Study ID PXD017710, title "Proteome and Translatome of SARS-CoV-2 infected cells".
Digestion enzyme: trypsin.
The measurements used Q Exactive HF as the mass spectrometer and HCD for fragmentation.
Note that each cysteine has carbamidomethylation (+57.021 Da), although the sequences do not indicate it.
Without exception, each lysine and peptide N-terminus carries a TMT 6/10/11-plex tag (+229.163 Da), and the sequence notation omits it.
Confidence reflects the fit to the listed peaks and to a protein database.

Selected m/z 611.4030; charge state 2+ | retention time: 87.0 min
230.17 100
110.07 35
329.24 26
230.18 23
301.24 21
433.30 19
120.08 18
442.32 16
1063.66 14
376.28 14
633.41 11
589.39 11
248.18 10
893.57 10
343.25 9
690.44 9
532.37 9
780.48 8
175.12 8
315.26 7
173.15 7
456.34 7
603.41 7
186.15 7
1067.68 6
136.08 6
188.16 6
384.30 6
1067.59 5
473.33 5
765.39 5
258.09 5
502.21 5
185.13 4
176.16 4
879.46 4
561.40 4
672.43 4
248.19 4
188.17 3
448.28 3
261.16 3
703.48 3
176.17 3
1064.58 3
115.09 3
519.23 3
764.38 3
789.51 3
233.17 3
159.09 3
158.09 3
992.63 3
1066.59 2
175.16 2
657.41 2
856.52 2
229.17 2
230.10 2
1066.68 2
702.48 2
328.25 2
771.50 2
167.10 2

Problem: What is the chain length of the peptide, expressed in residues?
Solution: 7 amino acid residues.

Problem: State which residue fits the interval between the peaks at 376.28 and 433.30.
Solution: It works out to 57.02, which fits glycine (G) (residue mass 57.02).

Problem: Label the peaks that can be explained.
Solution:
y1+ 376.28
y2+ 433.30
y3+ 532.37
y4+ 633.41
y5+ 780.48
y6+ 893.57
b1+ 329.24
b2+ 442.32
b3+ 589.39
b4+ 690.44
b5+ 789.51
b4-H2O+ 672.43
b5-H2O+ 771.50
a1+ 301.24
a3+ 561.40
immonium F 120.08
tag ion 230.17

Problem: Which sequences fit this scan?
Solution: VLFTVGK
Confidence: 99%